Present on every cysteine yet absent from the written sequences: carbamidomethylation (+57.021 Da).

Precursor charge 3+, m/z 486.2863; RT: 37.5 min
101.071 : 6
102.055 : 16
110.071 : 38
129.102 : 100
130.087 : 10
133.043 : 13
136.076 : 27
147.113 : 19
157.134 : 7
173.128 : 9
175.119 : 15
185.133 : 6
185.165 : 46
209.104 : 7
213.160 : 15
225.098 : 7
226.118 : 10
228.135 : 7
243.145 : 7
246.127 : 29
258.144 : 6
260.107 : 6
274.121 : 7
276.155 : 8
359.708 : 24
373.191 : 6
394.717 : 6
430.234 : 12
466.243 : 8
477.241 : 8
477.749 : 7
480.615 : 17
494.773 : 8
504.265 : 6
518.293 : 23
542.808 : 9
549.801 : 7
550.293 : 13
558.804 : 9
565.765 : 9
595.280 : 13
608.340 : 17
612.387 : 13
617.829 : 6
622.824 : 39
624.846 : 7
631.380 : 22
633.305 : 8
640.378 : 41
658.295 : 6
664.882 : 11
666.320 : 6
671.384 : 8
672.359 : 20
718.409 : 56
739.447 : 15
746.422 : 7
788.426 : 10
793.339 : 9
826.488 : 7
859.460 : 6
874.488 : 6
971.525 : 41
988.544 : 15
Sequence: KLVQGGGVSLNKEK
Estimated probability: 99%
PTMs: none | Calculated monoisotopic mass: 1455.8409 Da | Intensity explained: 50% | Backbone bonds with an ion: 10 of 13 | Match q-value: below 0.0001 | Observed mass: 1455.837 Da | Residues whose order the peaks leave open: N11-K12
Explained peaks:
101.071 : 6 [Q immonium]
102.055 : 16 [E immonium]
110.071 : 38 [?]
129.102 : 100 [y1-H2O]
130.087 : 10 [y1-NH3]
133.043 : 13 [?]
136.076 : 27 [?]
147.113 : 19 [y1]
157.134 : 7 [?]
173.128 : 9 [?]
175.119 : 15 [?]
185.133 : 6 [?]
185.165 : 46 [?]
209.104 : 7 [?]
213.160 : 15 [?]
225.098 : 7 [?]
226.118 : 10 [?]
228.135 : 7 [?]
243.145 : 7 [?]
246.127 : 29 [?]
258.144 : 6 [y2-H2O]
260.107 : 6 [?]
274.121 : 7 [?]
276.155 : 8 [y2]
359.708 : 24 [y6^2]
373.191 : 6 [?]
394.717 : 6 [?]
430.234 : 12 [?]
466.243 : 8 [?]
477.241 : 8 [?]
477.749 : 7 [?]
480.615 : 17 [p-NH3^3]
494.773 : 8 [y10^2]
504.265 : 6 [?]
518.293 : 23 [y4]
542.808 : 9 [?]
549.801 : 7 [y11-H2O^2]
550.293 : 13 [y11-NH3^2]
558.804 : 9 [y11^2]
565.765 : 9 [?]
595.280 : 13 [?]
608.340 : 17 [y12^2]
612.387 : 13 [a7]
617.829 : 6 [?]
622.824 : 39 [?]
624.846 : 7 [?]
631.380 : 22 [y5]
633.305 : 8 [?]
640.378 : 41 [b7]
658.295 : 6 [?]
664.882 : 11 [y13^2]
666.320 : 6 [?]
671.384 : 8 [?]
672.359 : 20 [?]
718.409 : 56 [y6]
739.447 : 15 [b8]
746.422 : 7 [?]
788.426 : 10 [?]
793.339 : 9 [?]
826.488 : 7 [?]
859.460 : 6 [?]
874.488 : 6 [?]
971.525 : 41 [y10-NH3]
988.544 : 15 [y10]
Likely interfering peptide: HQSLEACEVEEK/3 at m/z 486.89, with b4 466.243, y4 504.265, b5 595.280, y5 633.305, b6 666.320, y6 793.339

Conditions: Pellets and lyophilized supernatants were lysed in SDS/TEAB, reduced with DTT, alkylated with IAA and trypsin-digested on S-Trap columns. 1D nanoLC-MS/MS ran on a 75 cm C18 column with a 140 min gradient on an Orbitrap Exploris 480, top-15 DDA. Proteins were digested with trypsin. Which instrument and fragmentation? Orbitrap Exploris 480 and HCD.